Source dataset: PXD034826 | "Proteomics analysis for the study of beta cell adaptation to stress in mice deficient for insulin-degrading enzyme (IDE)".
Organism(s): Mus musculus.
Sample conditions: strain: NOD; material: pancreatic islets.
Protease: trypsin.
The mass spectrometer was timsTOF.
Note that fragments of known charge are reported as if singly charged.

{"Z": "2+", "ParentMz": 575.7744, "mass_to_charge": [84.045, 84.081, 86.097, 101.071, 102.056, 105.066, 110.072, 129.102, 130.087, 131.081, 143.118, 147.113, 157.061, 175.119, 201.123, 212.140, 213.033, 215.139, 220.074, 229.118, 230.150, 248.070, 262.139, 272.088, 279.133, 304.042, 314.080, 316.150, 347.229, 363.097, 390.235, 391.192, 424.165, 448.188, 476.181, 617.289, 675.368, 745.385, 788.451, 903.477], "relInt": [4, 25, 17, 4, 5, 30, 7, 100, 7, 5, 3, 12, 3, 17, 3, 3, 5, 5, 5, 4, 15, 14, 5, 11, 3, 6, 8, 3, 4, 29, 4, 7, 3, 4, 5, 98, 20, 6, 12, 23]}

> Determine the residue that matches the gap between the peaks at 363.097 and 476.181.
Peak-to-peak difference 113.084; matches leucine or isoleucine (L/I), residue mass 113.084.

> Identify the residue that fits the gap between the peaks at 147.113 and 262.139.
Delta = 115.026; match: aspartate (D) (residue mass 115.027).

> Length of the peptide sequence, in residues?
A total of 10 residues.

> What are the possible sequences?
SC[Carbamidomethyl]DLVGEKDK - 0.99

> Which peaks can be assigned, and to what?
  84.045 imm E-H2O
  84.081 imm K-NH3
  86.097 imm L/I
  102.056 imm E
  129.102 y1-H2O
  130.087 y1-NH3
  147.113 y1
  220.074 a2
  248.070 b2
  262.139 y2
  363.097 b3
  390.235 y3
  448.188 a4
  476.181 b4
  675.368 y6
  788.451 y7
  903.477 y8

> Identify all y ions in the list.
y1, y2, y3, y6, y7 and y8.

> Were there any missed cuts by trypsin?
Count: 1. Location: after K8.

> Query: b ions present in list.
b2, b3 and b4.

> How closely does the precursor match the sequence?
Computed m/z 575.7741, giving +0.6 ppm error.